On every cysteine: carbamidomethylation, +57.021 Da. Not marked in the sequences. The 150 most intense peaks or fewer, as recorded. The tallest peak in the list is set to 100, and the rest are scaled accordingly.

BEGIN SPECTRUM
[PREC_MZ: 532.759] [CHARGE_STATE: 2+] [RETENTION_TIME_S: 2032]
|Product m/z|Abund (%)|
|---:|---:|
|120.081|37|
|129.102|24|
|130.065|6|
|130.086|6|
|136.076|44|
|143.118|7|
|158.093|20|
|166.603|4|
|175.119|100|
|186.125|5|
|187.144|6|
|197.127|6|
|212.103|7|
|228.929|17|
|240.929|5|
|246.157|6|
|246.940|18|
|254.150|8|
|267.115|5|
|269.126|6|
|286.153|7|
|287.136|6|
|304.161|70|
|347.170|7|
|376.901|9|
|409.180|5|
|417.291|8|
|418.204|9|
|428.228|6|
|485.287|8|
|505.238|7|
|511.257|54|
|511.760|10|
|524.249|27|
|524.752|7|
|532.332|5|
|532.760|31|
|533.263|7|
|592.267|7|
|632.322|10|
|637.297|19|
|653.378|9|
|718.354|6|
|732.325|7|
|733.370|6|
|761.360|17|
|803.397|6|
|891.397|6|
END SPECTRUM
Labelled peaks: {"175.119": "y1", "304.161": "y2", "120.081": "imm F", "532.760": "precursor++", "524.249": "precursor-NH3++", "129.102": "a1", "158.093": "y1-NH3", "637.297": "y5", "761.360": "b6", "632.322": "b5", "286.153": "y2-H2O", "533.263": "precursor++ iso1", "524.752": "precursor-NH3++ iso1", "891.397": "y7-NH3", "287.136": "y2-NH3", "733.370": "a6", "428.228": "b3"}
Matches:
- (+43.01)-IRDGFEER [good]
Modified residues: carbamylation on the N-terminus
Molecular formula: C44H69N15O16
Precursor neutral mass: 1063.503 Da
Residues whose order the peaks leave open: I1-D3, G4-F5

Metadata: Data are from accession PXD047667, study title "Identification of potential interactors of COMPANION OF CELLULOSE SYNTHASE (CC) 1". The analysed material came from Arabidopsis thaliana. Immunoprecipitation-mass spectrometry to identify proteins interacting with COMPANION OF CELLULOSE SYNTHASE 1 (CC1), a cellulose synthase complex component that maintains cellulose synthesis under salt stress. GFP-CC1 expressed in the cc1cc2 double mutant was pulled down with anti-GFP beads, with the plasma membrane marker GFP-Lti6b as negative control. Recorded for this sample: material: seedlings; time: 10 days growth; medium: liquid half-strength Murashige and Skoog with 1% sucrose; extract: microsomal fraction, anti-GFP immunoprecipitation. Enzymatic digestion was performed using trypsin. Instrument: Q Exactive HF, HCD.